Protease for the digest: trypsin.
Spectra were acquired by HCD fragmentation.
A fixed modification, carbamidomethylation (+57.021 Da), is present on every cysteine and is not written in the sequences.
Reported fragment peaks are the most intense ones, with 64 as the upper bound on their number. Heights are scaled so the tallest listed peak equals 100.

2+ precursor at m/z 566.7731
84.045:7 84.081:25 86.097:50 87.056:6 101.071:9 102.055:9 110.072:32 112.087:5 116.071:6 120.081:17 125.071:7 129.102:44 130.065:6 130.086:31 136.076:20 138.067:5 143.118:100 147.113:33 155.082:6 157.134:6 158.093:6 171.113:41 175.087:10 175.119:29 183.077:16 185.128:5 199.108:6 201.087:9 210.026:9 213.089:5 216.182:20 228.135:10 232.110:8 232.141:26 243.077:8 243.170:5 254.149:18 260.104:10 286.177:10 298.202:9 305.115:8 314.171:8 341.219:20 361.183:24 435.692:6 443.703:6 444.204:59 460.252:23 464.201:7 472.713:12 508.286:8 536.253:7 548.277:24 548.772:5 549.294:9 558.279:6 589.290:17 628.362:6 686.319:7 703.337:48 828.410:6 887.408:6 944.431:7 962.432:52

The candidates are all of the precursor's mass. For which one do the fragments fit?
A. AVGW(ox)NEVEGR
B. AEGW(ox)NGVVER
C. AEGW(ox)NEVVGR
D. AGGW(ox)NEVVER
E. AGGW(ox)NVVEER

A = AVGW(ox)NEVEGR.

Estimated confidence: fairly high
Fragment assignments: [(175.119, "y1"), (232.141, "y2"), (361.183, "y3"), (460.252, "y4"), (589.290, "y5"), (703.337, "y6"), (962.432, "y8"), (171.113, "b2"), (228.135, "b3"), (158.093, "y1-NH3"), (887.408, "y7-H2O"), (444.204, "y7-H2O^2"), (944.431, "y8-H2O"), (472.713, "y8-H2O^2"), (143.118, "a2"), (232.110, "int. GW(ox)-CO"), (260.104, "int. GW(ox)"), (84.045, "immonium E-H2O"), (87.056, "immonium N"), (102.055, "immonium E"), (112.087, "immonium R-NH3")]